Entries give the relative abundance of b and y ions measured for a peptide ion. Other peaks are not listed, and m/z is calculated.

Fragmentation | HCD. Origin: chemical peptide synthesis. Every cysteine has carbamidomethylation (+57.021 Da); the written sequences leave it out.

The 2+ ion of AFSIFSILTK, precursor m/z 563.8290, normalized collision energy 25
(147.113 2) [y1];(219.113 22) [b2]
(248.160 4) [y2];(306.145 19) [b3]
(361.245 3) [y3];(419.229 5) [b4]
(454.776 1) [y8^2];(474.329 2) [y4]
(528.310 5) [y9^2];(561.361 11) [y5]
(708.429 100) [y6];(821.513 12) [y7]
(908.545 52) [y8]

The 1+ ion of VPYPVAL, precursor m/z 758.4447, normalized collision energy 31
(197.128 90) [b2];(203.139 9) [y2]
(302.207 4) [y3];(360.192 25) [b3]
(399.260 100) [y4];(457.245 26) [b4]
(556.313 13) [b5];(562.324 18) [y5]
(627.350 14) [b6];(659.376 17) [y6]

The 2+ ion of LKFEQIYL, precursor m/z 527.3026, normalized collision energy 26
(132.102 36) [y1];(242.186 8) [b2]
(295.165 57) [y2];(380.224 7) [b6^2]
(408.249 3) [y3];(536.308 3) [y4]
(646.356 26) [b5];(759.440 100) [b6]
(812.419 2) [y6];(922.503 44) [b7]
(940.514 4) [y7]

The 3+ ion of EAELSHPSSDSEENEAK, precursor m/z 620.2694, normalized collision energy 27
(147.113 6) [y1];(201.087 13) [b2]
(218.150 15) [y2];(330.130 4) [b3]
(347.193 3) [y3];(360.164 2) [y6^2]
(403.680 8) [y7^2];(461.235 16) [y4]
(590.278 46) [y5];(596.752 27) [y11^2]
(665.281 25) [y12^2];(667.305 1) [b6]
(699.786 20) [b13^2];(708.797 100) [y13^2]
(719.321 28) [y6];(765.339 83) [y14^2]
(806.353 29) [y7];(829.861 62) [y15^2]
(865.379 13) [y16^2];(921.380 11) [y8]
(1008.412 6) [y9];(1095.444 5) [y10]
(1192.496 50) [y11]

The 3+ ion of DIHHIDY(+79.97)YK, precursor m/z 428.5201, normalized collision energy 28
(147.113 23) [y1];(229.118 8) [b2]
(252.122 4) [b4^2];(308.664 3) [b5^2]
(310.176 12) [y2];(366.177 23) [b3]
(459.691 41) [y6^2];(487.692 7) [b7^2]
(503.236 23) [b4];(528.221 100) [y7^2]
(553.206 26) [y3];(668.233 51) [y4]
(731.347 6) [b6];(781.317 39) [y5]
(918.376 23) [y6]

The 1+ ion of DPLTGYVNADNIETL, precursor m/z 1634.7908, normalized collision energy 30
(213.087 8) [b2];(326.171 20) [b3]
(427.219 32) [b4];(484.240 34) [b5]
(647.304 100) [b6];(746.372 81) [b7]
(860.415 21) [b8];(931.452 32) [b9]
(1046.479 13) [b10];(1160.522 10) [b11]

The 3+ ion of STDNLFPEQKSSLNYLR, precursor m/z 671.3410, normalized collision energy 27
(175.119 2) [y1];(189.087 13) [b2]
(304.114 3) [b3];(418.157 6) [b4]
(451.266 1) [y3];(490.780 3) [y8^2]
(531.241 12) [b5];(554.809 4) [y9^2]
(565.309 5) [y4];(619.330 3) [y10^2]
(667.857 100) [y11^2];(678.309 3) [b6]
(678.393 3) [y5];(741.391 77) [y12^2]
(765.425 4) [y6];(797.933 11) [y13^2]
(852.457 11) [y7];(854.954 16) [y14^2]
(912.468 38) [y15^2];(962.992 1) [y16^2]
(980.552 4) [y8];(1108.611 3) [y9]
(1237.654 1) [y10];(1334.706 5) [y11]

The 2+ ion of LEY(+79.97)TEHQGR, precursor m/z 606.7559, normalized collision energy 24
(175.119 3) [y1];(232.140 19) [y2]
(243.134 33) [b2];(360.199 29) [y3]
(485.693 100) [y7^2];(486.164 27) [b3]
(497.258 27) [y4];(550.214 65) [y8^2]
(587.211 11) [b4];(626.300 16) [y5]
(716.254 9) [b5];(727.348 31) [y6]
(853.313 18) [b6];(970.378 61) [y7]
(981.371 16) [b7];(1099.420 5) [y8]

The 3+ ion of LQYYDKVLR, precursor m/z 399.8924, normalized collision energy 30
(175.119 42) [y1];(242.150 18) [b2]
(258.187 10) [y4^2];(288.203 44) [y2]
(315.700 11) [y5^2];(387.271 55) [y3]
(397.232 44) [y6^2];(405.213 1) [b3]
(478.764 44) [y7^2];(515.366 55) [y4]
(542.793 7) [y8^2];(630.393 100) [y5]
(793.457 67) [y6];(956.520 6) [y7]